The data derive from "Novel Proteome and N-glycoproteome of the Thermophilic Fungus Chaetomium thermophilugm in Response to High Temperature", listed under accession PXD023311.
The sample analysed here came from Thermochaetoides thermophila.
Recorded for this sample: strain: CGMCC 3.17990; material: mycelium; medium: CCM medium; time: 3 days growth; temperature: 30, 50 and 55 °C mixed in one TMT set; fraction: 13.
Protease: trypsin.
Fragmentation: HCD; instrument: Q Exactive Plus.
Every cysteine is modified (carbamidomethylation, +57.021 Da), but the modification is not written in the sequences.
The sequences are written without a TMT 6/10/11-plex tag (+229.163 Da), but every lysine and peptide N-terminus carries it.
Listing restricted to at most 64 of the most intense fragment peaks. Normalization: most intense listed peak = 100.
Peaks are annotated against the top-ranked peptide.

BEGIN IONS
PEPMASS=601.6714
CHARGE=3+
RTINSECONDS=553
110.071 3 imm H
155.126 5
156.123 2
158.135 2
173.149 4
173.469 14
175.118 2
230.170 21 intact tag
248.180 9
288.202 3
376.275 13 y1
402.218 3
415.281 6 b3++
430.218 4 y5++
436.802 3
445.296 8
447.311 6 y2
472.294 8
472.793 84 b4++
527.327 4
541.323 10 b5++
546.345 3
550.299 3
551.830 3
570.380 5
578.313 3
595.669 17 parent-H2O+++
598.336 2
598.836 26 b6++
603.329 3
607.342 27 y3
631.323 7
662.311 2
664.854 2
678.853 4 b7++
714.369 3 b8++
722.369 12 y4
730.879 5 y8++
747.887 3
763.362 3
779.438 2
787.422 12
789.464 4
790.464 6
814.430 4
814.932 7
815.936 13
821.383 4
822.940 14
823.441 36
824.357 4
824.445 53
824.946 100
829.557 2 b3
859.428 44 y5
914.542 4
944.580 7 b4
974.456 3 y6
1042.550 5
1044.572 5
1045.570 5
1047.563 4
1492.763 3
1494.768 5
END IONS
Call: LKEDHDCAK, probability 98%
Modified residues: only the fixed ones
Formula: C69[13C]12H134N17[15N]3O23S
Theoretical neutral mass: 1801.9965 Da
Precursor mass error: -2.3 ppm
Bond coverage: 7 of 8
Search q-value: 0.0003
Protein match: Zinc finger domain-containing protein (CTHT_0036810, G0S7M0)
Residues: 135-143
Observed mass: 1801.992 Da